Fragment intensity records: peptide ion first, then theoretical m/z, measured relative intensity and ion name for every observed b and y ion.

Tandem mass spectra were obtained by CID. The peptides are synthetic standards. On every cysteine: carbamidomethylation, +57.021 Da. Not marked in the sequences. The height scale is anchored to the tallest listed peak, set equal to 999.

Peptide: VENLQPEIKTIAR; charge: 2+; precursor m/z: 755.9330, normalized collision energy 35
229.118|34 [b2+] 246.156|19 [y2+] 343.161|104 [b3+] 351.237|19 [y6++]
359.240|4 [y3+] 456.245|81 [b4+] 460.288|42 [y4+] 464.285|13 [y8++]
526.293|12 [b9++] 528.314|20 [y9++] 584.304|232 [b5+] 584.856|78 [y10++]
588.383|35 [y5+] 633.359|521 [b11++] 641.878|241 [y11++] 681.357|39 [b6+]
701.467|64 [y6+] 706.399|58 [y12++] 810.399|7 [b7+] 830.509|7 [y7+]
923.483|5 [b8+] 927.562|999 [y8+] 1051.578|5 [b9+] 1055.621|143 [y9+]
1152.626|2 [b10+] 1168.705|33 [y10+] 1265.710|250 [b11+] 1282.748|6 [y11+]
1336.747|11 [b12+]

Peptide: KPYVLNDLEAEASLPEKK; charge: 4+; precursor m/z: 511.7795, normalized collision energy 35
147.113|2 [y1+] 195.113|2 [b3++] 205.467|1 [y5+++] 226.155|31 [b2+]
234.478|7 [y6+++] 251.155|6 [y4++] 275.208|19 [y2+] 301.171|56 [y8+++]
301.189|56 [b5++] 307.697|5 [y5++] 358.211|77 [b6++] 367.864|12 [y10+++]
386.732|24 [y7++] 389.218|20 [b3+] 405.559|81 [y11+++] 415.724|123 [b7++]
443.901|40 [y12+++] 451.253|47 [y8++] 472.266|198 [b8++] 481.916|139 [y13+++]
486.772|256 [y9++] 488.287|255 [b4+] 501.303|18 [y4+] 519.610|14 [y14+++]
536.787|43 [b9++] 551.293|999 [y10++] 552.633|174 [y15+++] 572.306|14 [b10++]
601.371|111 [b5+] 606.988|32 [y16+++] 607.835|256 [y11++] 614.387|5 [y5+]
633.335|11 [b17+++] 636.827|17 [b11++] 639.339|13 [y17+++] 665.348|304 [y12++]
672.346|4 [b12++] 701.419|9 [y6+] 715.414|33 [b6+] 722.370|372 [y13++]
772.404|7 [b14++] 772.456|7 [y7+] 778.912|25 [y14++] 820.930|1 [b15++]
828.446|3 [y15++] 830.441|124 [b7+] 885.451|4 [b16++] 901.499|1 [y8+]
943.525|7 [b8+] 958.504|1 [y17++] 1072.567|1 [b9+] 1143.604|1 [b10+]

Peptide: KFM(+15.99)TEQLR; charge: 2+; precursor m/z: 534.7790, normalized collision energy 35
175.119|116 [y1+] 273.156|6 [y4++] 276.171|112 [b2+] 288.203|51 [y2+]
323.680|9 [y5++] 327.152|4 [b5++] 391.181|8 [b6++] 397.197|23 [y6++]
416.262|232 [y3+] 423.206|58 [b3+] 447.723|19 [b7++] 470.731|321 [y7++]
524.254|54 [b4+] 545.304|128 [y4+] 646.352|556 [y5+] 653.296|78 [b5+]
781.355|51 [b6+] 793.387|589 [y6+] 894.439|153 [b7+] 940.456|999 [y7+]

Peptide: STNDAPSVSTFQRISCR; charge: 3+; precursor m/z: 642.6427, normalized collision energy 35
189.087|15 [b2+] 268.136|2 [y4++] 303.130|5 [b3+] 335.150|1 [y2+]
346.187|3 [y5++] 410.216|4 [y6++] 418.157|44 [b4+] 422.182|2 [y3+]
483.751|5 [y7++] 489.194|84 [b5+] 534.274|11 [y8++] 535.266|5 [y4+]
577.790|46 [y9++] 586.247|7 [b6+] 627.325|26 [y10++] 670.841|18 [y11++]
691.367|3 [y5+] 696.331|4 [b13++] 719.367|653 [y12++] 754.886|343 [y13++]
772.347|4 [b8+] 796.389|1 [b15++] 812.399|285 [y14++] 819.425|1 [y6+]
859.379|2 [b9+] 869.420|999 [y15++] 876.404|3 [b16++] 919.944|7 [y16++]
960.427|1 [b10+] 966.494|1 [y7+] 1067.542|2 [y8+] 1154.573|1 [y9+]
1235.554|1 [b12+] 1391.655|1 [b13+]

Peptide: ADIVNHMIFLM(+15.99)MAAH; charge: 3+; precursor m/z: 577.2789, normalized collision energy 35
187.071|64 [b2+] 215.099|29 [y4++] 227.114|80 [y2+] 288.617|91 [y5++]
298.151|143 [y3+] 300.155|79 [b3+] 345.159|290 [y6++] 391.187|66 [b7++]
399.224|98 [b4+] 418.693|639 [y7++] 429.191|335 [y4+] 447.729|491 [b8++]
475.235|54 [y8++] 513.267|173 [b5+] 521.263|385 [b9++] 540.756|161 [y9++]
577.805|10 [b10++] 609.285|123 [y10++] 650.326|56 [b6+] 651.323|328 [b11++]
666.307|453 [y11++] 689.311|484 [y6+] 715.841|999 [y12++] 716.843|392 [b12++]
752.361|196 [b13++] 772.383|949 [y13++] 781.366|170 [b7+] 787.880|150 [b14++]
829.896|83 [y14++] 836.379|784 [y7+] 894.450|381 [b8+] 949.463|25 [y8+]
1041.519|279 [b9+] 1080.504|7 [y9+] 1154.603|73 [b10+] 1301.638|3 [b11+]

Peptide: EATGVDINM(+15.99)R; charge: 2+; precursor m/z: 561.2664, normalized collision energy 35
175.119|115 [y1+] 201.087|346 [b2+] 302.135|12 [b3+] 322.154|17 [y2+]
359.156|3 [b4+] 382.192|14 [y6++] 458.225|25 [b5+] 461.227|435 [y8++]
496.745|29 [y9++] 549.281|197 [y4+] 573.251|46 [b6+] 664.308|9 [y5+]
686.336|16 [b7+] 800.378|24 [b8+] 820.398|17 [y7+] 921.446|999 [y8+]
947.414|171 [b9+]

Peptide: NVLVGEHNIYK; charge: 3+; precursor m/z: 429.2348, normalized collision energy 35
147.113|2 [y1+] 155.592|1 [y2++] 212.134|1 [y3++] 214.119|89 [b2+]
269.155|1 [y4++] 310.176|6 [y2+] 327.203|23 [b3+] 337.685|6 [y5++]
375.201|1 [b7++] 402.206|2 [y6++] 423.260|1 [y3+] 432.222|1 [b8++]
480.251|2 [y8++] 483.293|1 [b5+] 488.764|1 [b9++] 537.303|999 [y4+]
586.327|16 [y10++] 612.335|1 [b6+] 674.362|4 [y5+] 749.394|1 [b7+]
803.405|1 [y6+] 860.426|6 [y7+] 863.437|1 [b8+] 959.495|1 [y8+]
976.521|1 [b9+]

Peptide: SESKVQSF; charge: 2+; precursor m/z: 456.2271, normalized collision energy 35
166.086|198 [y1+] 217.082|453 [b2+] 253.118|330 [y2+] 266.142|1 [b5++]
304.114|33 [b3+] 330.172|10 [b6++] 348.190|11 [y6++] 381.177|43 [y3+]
412.711|19 [y7++] 432.209|30 [b4+] 480.245|18 [y4+] 531.277|30 [b5+]
608.340|59 [y5+] 659.336|306 [b6+] 695.372|999 [y6+] 746.368|184 [b7+]
824.415|2 [y7+]